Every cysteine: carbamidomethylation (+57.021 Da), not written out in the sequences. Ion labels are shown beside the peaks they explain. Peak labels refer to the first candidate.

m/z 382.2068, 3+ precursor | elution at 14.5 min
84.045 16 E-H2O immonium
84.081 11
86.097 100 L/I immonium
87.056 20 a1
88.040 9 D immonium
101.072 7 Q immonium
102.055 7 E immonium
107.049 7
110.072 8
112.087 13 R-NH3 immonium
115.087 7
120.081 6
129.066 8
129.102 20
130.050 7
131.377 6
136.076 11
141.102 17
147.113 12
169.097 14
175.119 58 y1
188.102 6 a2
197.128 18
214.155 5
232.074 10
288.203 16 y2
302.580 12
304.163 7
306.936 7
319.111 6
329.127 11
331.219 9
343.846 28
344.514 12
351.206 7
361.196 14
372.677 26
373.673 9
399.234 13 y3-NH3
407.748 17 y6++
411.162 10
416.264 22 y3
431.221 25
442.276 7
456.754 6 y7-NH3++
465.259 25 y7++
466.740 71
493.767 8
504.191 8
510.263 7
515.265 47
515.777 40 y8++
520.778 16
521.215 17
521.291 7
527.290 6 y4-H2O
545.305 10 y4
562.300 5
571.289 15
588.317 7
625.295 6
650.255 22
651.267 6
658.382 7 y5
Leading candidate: NTDRLEQIR 0.99
PTMs: none
Calculated mass: 1143.5996 Da
Precursor mass error: -0.9 ppm
Backbone bonds with an ion: 8 of 8

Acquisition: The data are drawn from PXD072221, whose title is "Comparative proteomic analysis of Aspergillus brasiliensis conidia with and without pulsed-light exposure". The origin of the sample is Aspergillus brasiliensis CBS 101740. The sample: strain: CBS 101740; material: conidia; treatment: untreated control; dose: 0 J/cm2. The protein sample was treated with trypsin for digestion. The measurements were made on Q Exactive HF.